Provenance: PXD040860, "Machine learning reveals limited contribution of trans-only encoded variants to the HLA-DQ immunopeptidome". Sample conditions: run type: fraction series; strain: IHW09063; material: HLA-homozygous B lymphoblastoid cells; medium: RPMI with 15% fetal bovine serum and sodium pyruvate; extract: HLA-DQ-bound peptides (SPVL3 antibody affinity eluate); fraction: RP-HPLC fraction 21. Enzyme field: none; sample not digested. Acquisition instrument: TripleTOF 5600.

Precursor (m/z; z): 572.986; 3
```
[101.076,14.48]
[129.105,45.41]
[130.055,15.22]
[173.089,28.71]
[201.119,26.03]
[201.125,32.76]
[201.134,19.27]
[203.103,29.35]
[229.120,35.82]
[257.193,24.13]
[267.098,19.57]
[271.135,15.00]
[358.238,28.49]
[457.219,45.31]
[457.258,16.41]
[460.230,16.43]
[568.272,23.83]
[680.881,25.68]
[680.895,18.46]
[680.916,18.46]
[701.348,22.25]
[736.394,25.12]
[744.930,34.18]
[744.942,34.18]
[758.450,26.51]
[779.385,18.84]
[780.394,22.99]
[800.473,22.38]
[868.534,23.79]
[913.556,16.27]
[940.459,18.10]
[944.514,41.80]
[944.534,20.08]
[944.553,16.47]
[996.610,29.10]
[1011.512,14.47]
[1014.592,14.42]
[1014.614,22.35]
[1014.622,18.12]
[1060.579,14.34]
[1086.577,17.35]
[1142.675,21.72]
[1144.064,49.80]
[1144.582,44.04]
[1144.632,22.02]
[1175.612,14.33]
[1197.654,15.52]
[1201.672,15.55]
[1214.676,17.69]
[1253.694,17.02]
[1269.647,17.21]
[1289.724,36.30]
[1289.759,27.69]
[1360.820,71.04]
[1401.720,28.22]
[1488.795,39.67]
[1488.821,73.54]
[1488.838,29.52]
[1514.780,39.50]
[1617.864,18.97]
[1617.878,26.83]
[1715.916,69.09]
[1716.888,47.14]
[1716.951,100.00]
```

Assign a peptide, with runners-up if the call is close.
VEQAFQTIARNALKQ
Match confidence: high, 99%

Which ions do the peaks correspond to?
800.473 -> y(7) | 913.556 -> y(8) +I | 1014.614 -> y(9) +T | 1142.675 -> y(10) +Q | 1289.724 -> y(11) +F | 1360.820 -> y(12) +A | 680.895 -> y(12)++ | 1488.821 -> y(13) +Q | 744.930 -> y(13)++ | 1617.864 -> y(14) +E | 229.120 -> b(2) +VE | 1144.632 -> b(10) | 130.055 -> y(1)-NH3 | 996.610 -> y(9)-H2O | 736.394 -> y(13)-NH3++ | 201.125 -> a(2) | 1716.951 -> p